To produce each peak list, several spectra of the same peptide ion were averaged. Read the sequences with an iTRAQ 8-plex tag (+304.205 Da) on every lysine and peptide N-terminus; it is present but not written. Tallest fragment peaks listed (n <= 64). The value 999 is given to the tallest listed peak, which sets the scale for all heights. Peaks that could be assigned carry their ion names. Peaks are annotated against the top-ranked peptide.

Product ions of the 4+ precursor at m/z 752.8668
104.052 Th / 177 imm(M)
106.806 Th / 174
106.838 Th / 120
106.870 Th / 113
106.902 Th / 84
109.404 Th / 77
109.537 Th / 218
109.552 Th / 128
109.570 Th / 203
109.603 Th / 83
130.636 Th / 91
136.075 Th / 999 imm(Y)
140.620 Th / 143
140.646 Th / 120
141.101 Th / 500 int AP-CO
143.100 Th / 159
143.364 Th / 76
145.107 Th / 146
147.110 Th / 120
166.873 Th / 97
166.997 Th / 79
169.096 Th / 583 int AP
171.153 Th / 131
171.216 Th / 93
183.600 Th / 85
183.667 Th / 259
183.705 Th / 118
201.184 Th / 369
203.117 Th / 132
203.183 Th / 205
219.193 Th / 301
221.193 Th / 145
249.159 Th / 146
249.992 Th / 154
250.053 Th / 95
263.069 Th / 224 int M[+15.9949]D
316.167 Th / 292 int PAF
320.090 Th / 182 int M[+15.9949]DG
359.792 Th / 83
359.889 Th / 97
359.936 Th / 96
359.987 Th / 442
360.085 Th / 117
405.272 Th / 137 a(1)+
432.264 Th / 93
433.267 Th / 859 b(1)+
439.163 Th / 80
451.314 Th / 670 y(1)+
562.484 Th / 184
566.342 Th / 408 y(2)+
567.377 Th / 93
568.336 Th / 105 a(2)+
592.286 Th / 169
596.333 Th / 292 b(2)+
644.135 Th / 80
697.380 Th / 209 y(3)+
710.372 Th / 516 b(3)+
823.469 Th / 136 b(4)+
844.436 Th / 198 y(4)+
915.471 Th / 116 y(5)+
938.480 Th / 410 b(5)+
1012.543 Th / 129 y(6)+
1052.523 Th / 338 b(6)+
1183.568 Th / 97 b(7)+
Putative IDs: {"QYNLDNMM[+15.9949]DGFYIAPAFMDK": "probable"}
Mods: oxidation on M8; Elemental formula: C121[13C]14H202N30[15N]2O39S3; Monoisotopic mass: 3007.4379 Da; Explained intensity: 56%; Bond coverage: 13 of 19; Source protein: Ribulose bisphosphate carboxylase/oxygenase activase, chloroplastic (RCA, P10896); Protein positions: 121-140; Protein's organism: Arabidopsis thaliana

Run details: The sample originates from Arabidopsis thaliana. Tandem mass spectra were obtained by HCD.